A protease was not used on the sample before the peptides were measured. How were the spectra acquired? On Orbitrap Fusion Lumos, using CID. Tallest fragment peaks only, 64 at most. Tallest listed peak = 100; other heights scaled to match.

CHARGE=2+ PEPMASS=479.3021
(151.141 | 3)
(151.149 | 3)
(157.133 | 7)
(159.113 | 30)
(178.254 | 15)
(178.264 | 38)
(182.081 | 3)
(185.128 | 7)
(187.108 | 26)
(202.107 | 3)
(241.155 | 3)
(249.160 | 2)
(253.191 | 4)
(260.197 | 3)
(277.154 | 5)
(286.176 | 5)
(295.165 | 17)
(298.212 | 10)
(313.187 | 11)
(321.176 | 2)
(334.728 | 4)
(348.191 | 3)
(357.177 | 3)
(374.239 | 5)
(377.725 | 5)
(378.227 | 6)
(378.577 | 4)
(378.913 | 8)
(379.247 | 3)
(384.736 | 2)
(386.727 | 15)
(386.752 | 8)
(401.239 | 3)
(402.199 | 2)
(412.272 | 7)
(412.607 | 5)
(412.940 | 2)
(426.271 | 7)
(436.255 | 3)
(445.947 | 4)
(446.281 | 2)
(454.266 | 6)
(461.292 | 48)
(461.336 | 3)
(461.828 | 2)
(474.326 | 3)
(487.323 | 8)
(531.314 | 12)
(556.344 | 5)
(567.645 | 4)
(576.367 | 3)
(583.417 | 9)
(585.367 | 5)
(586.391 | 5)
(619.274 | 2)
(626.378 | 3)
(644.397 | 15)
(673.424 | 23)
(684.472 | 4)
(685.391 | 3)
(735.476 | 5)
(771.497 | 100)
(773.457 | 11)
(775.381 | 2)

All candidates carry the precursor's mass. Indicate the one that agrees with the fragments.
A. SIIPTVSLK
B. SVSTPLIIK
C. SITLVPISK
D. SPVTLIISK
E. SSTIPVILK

B

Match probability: 98%
Fragment assignments: 159.113 a2; 187.108 b2; 260.197 y2; 357.177 b4-H2O; 583.417 y5; 684.472 y6; 771.497 y7